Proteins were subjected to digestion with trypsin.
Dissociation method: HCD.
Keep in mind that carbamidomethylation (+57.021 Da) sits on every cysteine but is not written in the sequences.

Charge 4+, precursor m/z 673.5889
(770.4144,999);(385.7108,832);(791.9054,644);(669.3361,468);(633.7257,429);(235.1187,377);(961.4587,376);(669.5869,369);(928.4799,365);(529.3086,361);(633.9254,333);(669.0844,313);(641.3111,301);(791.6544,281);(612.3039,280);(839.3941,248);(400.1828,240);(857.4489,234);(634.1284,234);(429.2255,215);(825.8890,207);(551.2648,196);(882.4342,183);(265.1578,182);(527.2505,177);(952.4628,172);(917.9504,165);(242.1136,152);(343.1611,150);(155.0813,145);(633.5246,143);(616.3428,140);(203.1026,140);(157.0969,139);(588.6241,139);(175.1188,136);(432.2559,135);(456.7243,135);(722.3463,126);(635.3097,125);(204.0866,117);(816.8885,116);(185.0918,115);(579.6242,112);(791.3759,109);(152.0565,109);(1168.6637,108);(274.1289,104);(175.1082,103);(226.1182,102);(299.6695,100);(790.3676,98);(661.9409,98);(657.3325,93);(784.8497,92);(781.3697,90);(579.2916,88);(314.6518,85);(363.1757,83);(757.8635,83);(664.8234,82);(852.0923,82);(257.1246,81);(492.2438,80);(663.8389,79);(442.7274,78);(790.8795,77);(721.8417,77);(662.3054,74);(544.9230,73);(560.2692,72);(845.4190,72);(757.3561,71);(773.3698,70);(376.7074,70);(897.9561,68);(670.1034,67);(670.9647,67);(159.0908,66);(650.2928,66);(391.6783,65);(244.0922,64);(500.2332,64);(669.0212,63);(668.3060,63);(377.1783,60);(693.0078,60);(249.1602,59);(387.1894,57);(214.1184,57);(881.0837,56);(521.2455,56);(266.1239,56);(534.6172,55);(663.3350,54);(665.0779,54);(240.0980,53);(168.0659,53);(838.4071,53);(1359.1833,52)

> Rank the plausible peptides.
HPGAHQGNLASGLHSN(deam)AIASPGSPSLGR - strong

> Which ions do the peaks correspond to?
{"155.0813": "internal-PG", "157.0969": "internal-SP-CO", "175.1188": "y1", "185.0918": "internal-SP", "226.1182": "internal-PGA", "235.1187": "b2", "242.1136": "internal-SPG", "265.1578": "y5++", "266.1239": "internal-HQ", "274.1289": "b3-H2O", "299.6695": "y6-H2O++", "314.6518": "b6++", "343.1611": "b7++", "363.1757": "b4", "376.7074": "y8-H2O++", "385.7108": "y8++", "387.1894": "internal-SN(deam)AI", "400.1828": "b8++", "429.2255": "y9++", "432.2559": "y4", "456.7243": "b9++", "492.2438": "b10++", "500.2332": "b5", "527.2505": "b16+++", "529.3086": "y5", "588.6241": "b18+++", "612.3039": "b19+++", "616.3428": "y6", "641.3111": "b20+++", "669.0844": "p-H2O++++", "669.3361": "p-NH3++++", "669.5869": "p-NH3++++ iso1", "770.4144": "y8", "781.3697": "b16-H2O++", "790.3676": "b16++", "816.8885": "b17-H2O++", "825.8890": "b17++", "852.0923": "y27+++", "857.4489": "y9", "882.4342": "b18++", "917.9504": "b19++", "928.4799": "y10", "952.4628": "b20-H2O++", "961.4587": "b20++"}